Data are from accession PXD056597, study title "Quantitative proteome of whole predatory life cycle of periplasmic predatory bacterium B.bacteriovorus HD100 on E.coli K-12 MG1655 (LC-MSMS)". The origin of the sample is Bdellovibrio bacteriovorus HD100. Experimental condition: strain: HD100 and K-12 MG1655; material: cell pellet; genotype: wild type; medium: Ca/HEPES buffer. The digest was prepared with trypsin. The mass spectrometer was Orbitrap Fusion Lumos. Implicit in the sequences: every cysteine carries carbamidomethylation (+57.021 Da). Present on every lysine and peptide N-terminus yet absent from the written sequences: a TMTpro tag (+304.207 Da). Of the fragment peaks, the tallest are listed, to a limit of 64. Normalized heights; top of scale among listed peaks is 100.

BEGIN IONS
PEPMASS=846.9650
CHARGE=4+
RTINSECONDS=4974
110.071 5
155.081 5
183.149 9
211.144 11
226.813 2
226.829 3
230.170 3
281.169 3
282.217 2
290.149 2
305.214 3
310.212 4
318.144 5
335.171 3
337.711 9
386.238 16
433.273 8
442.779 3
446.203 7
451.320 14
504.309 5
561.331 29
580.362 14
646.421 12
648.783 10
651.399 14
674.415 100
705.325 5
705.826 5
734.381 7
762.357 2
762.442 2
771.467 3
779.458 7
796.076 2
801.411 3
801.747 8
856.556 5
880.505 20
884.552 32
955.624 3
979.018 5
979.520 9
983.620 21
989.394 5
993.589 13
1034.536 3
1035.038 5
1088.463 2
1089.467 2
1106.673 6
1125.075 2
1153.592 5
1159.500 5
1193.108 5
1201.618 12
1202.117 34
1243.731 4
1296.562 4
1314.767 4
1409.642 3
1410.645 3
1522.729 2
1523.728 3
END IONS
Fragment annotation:
- 451.320: y1
- 580.362: y2
- 651.399: y3
- 779.458: y4
- 880.505: y5
- 993.589: y6
- 1106.673: y7
- 1243.731: y8
- 1314.767: y9
- 979.018: y15++
- 1201.618: y19++
- 801.411: y19+++
- 433.273: b1
- 504.309: b2
- 561.331: b3
- 674.415: b4
- 771.467: b5
- 884.552: b6
- 983.620: b7
- 1034.536: y16-NH3++
- 1193.108: y19-NH3++
- 646.421: a4
- 856.556: a6
- 955.624: a7
- 155.081: int PG
- 183.149: int LP-CO
- 211.144: int LP
- 310.212: int PLV
- 318.144: int PGY
- 446.203: int PGYQ
- 110.071: immonium H
- 305.214: whole tag
- 979.520: y15++ isotope
- 1035.038: y16-NH3++ isotope
Proposed sequence: QAGLPLVPGYQGENQDVAHLITQAEK, 0.99
Molecular formula: C138[13C]14H244N36[15N]4O46 | Calculated mass: 3383.8334 Da | Precursor error: -0.8 ppm | Share of listed intensity explained: 72% | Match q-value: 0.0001 | Protein's organism: Bdellovibrio bacteriovorus | Measured neutral mass: 3383.831 Da